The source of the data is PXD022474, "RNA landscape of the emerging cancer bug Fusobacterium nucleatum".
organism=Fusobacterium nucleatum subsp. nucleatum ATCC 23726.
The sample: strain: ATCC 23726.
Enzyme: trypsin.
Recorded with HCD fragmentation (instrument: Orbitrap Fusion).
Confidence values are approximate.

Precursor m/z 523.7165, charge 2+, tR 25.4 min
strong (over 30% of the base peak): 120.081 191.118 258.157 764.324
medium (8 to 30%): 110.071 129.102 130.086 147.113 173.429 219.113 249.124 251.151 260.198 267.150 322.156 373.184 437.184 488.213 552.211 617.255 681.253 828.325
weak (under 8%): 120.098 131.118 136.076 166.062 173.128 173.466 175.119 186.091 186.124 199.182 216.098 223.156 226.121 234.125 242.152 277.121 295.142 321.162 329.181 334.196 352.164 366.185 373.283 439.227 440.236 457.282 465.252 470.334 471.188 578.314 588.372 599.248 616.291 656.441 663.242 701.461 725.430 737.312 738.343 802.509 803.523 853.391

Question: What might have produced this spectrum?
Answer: AFFEN[+0.9840]DM[+15.9949]R
Estimated probability: 0.99
Also possible: none

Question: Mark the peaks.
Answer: 120.081 imm. F | 175.119 y1 | 191.118 a2 | 219.113 b2 | 249.124 internal-FE-CO | 258.157 y2-CH4SO | 277.121 internal-FE | 322.156 y2 | 366.185 b3 | 373.184 y3-CH4SO | 437.184 y3 | 488.213 y4-CH4SO | 552.211 y4 | 617.255 y5-CH4SO | 663.242 y5-H2O | 681.253 y5 | 764.324 y6-CH4SO | 828.325 y6

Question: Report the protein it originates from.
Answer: Phenylalanine--tRNA ligase alpha subunit (pheS, Q8RHB4), residues 325 to 332.

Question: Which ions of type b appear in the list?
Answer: b2 and b3.